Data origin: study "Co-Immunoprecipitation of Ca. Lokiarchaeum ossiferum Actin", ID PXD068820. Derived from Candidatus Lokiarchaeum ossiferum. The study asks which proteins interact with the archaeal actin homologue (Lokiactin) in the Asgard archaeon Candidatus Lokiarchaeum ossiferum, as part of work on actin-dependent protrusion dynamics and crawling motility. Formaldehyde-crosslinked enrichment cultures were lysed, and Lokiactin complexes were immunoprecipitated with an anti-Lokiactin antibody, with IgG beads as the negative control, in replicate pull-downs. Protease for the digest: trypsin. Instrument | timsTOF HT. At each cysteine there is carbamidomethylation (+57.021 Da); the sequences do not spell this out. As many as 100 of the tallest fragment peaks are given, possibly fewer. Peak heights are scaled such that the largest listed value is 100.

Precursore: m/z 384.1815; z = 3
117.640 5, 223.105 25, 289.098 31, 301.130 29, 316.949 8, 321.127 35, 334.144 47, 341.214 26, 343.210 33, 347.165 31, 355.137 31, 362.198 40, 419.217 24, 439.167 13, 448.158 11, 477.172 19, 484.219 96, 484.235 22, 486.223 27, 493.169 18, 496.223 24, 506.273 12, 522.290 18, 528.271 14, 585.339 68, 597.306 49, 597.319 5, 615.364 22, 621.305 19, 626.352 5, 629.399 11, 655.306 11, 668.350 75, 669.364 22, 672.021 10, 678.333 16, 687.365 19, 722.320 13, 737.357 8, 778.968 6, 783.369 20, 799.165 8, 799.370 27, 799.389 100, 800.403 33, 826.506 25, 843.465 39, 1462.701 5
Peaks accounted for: y7 (799.39), y4 (484.22), y6 (668.35), y5 (597.31), b3-18 (334.14), y3 (347.17), a2 (223.11)
Peptide call: YSTMAIHGDR (very strong)
Modified residues: none
Monoisotopic mass: 1149.5237 Da
Intensity explained: 34%
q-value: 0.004
Protein match: Acetate--CoA ligase [ADP-forming] II subunit alpha (NEF87_004163, A0ABY6HWH2)
Protein's organism: Candidatus Lokiarchaeum
Measured neutral mass: 1149.523 Da
Residues whose order the peaks leave open: Y1-T3, G8-R10